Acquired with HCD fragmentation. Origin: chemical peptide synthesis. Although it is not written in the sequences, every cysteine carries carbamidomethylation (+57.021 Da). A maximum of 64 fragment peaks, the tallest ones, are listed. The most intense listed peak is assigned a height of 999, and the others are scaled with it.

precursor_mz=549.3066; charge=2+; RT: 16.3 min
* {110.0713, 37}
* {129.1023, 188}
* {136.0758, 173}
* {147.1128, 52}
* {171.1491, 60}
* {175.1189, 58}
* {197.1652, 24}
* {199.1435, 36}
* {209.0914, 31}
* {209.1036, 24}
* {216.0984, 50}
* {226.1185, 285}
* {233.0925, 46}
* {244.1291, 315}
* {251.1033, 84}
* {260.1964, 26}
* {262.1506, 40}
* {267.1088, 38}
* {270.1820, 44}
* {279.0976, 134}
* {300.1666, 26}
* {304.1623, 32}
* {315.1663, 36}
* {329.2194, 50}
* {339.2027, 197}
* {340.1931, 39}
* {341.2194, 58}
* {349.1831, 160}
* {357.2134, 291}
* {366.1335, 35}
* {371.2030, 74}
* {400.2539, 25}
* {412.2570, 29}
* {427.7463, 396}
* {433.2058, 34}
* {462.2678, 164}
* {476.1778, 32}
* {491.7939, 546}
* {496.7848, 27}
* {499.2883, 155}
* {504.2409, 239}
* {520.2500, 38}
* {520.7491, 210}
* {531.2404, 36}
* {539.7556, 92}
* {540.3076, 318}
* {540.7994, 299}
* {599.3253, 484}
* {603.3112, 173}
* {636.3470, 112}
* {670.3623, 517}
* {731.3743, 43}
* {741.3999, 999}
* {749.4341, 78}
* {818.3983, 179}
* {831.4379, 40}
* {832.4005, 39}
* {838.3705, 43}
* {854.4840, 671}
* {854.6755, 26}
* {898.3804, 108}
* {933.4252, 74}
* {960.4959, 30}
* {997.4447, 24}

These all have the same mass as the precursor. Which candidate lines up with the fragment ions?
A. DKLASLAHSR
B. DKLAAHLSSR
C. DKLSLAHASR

Answer: B

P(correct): 99%
Interpreted peaks:
immonium H 110.07
y1 175.12
internal AH 209.10
b2-H2O 226.12
b2 244.13
y2 262.15
y5++ 300.17
a3 329.22
b3-H2O 339.20
y3 349.18
b3 357.21
y7++ 371.20
y8++ 427.75
y4 462.27
y9++ 491.79
b5 499.29
y5 599.33
b6 636.35
y6 670.36
y7 741.40
b7 749.43
y8 854.48